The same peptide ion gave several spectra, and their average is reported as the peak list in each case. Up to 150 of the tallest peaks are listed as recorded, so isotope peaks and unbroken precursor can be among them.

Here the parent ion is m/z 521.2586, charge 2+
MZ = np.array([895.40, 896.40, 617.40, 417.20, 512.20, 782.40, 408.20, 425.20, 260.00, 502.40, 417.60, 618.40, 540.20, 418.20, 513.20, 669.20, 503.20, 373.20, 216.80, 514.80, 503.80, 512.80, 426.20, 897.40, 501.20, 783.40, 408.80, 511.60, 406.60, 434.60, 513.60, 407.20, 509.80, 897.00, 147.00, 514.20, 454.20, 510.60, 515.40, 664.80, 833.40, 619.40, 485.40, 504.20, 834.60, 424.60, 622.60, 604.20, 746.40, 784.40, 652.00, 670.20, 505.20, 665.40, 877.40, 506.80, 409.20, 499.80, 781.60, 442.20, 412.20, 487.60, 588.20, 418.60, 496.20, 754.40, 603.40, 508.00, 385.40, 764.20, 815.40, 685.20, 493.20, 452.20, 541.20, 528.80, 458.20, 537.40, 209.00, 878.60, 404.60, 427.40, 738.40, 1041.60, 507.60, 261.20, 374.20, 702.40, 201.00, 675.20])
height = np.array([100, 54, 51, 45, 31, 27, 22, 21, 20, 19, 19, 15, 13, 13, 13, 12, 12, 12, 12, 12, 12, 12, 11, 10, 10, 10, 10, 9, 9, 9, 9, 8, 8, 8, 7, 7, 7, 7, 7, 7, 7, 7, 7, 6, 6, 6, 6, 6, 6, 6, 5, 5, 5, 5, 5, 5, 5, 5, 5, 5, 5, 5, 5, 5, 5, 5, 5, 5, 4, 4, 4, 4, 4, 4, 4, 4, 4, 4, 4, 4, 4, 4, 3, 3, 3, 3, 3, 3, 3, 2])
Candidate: Q(-17.03)PSEDEIIK
Conf.: confident
PTMs: cyclisation to pyroglutamate on Q1; Formula: C45H72N10O18; Monoisotopic mass: 1040.5026 Da
Peak identities:
| m/z | ion |
|---|---|
| 209.00 | b2 |
| 373.20 | y3 |
| 374.20 | y3 13C |
| 407.20 | b4-H2O |
| 408.20 | b4-NH3 or y7-H2O(2+) |
| 417.20 | y7(2+) |
| 425.20 | b4 |
| 485.40 | y4-NH3 |
| 502.40 | y4 |
| 512.20 | precursor-H2O(2+) |
| 540.20 | b5 |
| 541.20 | b5 13C |
| 617.40 | y5 |
| 618.40 | y5 13C |
| 669.20 | b6 |
| 670.20 | b6 13C |
| 746.40 | y6 |
| 782.40 | b7 |
| 783.40 | b7 13C |
| 815.40 | y7-H2O |
| 833.40 | y7 |
| 877.40 | b8-H2O |
| 878.60 | b8-H2O 13C |
| 895.40 | b8 |
| 896.40 | b8 13C |

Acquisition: The sample material stems from Danio rerio. Fragmentation | CID. Fragments were measured at unit resolution, so match them within 0.5 m/z.